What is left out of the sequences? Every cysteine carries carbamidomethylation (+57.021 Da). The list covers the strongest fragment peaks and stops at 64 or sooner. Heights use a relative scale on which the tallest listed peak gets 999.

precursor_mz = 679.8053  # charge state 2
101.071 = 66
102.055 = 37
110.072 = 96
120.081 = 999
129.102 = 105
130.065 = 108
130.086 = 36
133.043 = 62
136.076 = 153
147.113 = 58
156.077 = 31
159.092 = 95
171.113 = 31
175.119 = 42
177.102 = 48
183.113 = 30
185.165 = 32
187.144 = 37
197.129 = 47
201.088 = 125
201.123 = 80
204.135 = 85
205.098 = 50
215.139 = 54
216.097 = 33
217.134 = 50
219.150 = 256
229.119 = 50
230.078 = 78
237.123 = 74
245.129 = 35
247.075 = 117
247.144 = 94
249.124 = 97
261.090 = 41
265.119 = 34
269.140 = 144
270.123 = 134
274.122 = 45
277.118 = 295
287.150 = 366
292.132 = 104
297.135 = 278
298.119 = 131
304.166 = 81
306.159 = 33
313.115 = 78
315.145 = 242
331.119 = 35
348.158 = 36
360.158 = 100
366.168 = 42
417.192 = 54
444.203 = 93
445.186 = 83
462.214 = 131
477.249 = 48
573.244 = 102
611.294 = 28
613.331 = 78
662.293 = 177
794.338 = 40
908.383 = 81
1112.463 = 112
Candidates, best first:
#1 VFGFNDSDCIGK [0.99]
Modifications: only the fixed ones
Mass error: -0.9 ppm
Intensity explained: 34%
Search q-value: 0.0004
From protein: Tryptophan--tRNA ligase, cytoplasmic (WRS1, Q12109)
Residues whose order the peaks leave open: V1-F2, D6-D8, C9-I10
Assigned peaks: imm F (120.081); y(1)-H2O (129.102); y(1)-NH3 (130.086); imm C(cam) (133.043); y(1) (147.113); y(2) (204.135); a(2) (219.150); b(2) (247.144); b(3) (304.166); y(4) (477.249); b(6)-H2O (662.293); y(7) (794.338); y(8) (908.383); y(10) (1112.463)

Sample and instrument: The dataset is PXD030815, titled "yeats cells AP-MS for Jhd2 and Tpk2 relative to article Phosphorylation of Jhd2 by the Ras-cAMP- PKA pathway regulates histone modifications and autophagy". Material from Saccharomyces cerevisiae was analysed. Sample details: material: affinity-purified protein complexes from cell lysate; medium: YPD rich medium; time: grown to OD600 1.0; extract: anti-FLAG or IgG bead affinity purification, on-bead trypsin digest. enzyme=trypsin. Spectra from Q Exactive HF, fragmentation method HCD.